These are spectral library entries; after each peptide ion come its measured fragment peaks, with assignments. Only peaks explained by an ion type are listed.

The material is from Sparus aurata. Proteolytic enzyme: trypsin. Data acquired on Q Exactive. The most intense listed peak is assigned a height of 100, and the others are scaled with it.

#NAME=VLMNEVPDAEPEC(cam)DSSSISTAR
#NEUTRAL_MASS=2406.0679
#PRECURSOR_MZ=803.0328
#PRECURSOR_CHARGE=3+
1) 173.128:10 <int(SI-28)>
2) 175.119:34 <y1>
3) 185.091:17 <int(PD-28)>
4) 185.164:14 <a2>
5) 199.107:25 <int(EP-28)>
6) 201.086:14 <int(AE)>
7) 201.122:15 <int(SI)>
8) 213.086:23 <int(PD)>
9) 213.159:8 <b2>
10) 227.102:34 <int(EP)>
11) 244.092:14 <int(NE)>
12) 284.123:28 <int(PDA)>
13) 343.160:19 <int(NEV)>
14) 375.132:21 <int(MNE)>
15) 387.132:10 <int(PEC(cam))>
16) 413.165:29 <int(PDAE)>
17) 434.235:37 <y4>
18) 474.201:8 <int(MNEV)>
19) 502.159:12 <int(PEC(cam)D)>
20) 559.290:9 <a5>
21) 587.284:27 <b5>
22) 634.351:20 <y6>
23) 646.281:12 <y12-18(2+)>
24) 655.287:100 <y12(2+)>
25) 686.353:21 <b6>
26) 721.381:23 <y7>
27) 808.414:43 <y8>
28) 861.370:13 <y16(2+)>
29) 923.439:39 <y9>
30) 1083.472:60 <y10>
31) 1098.510:8 <b10>
32) 1212.516:23 <y11>
33) 1309.566:73 <y12>
END
Certainty: 0.99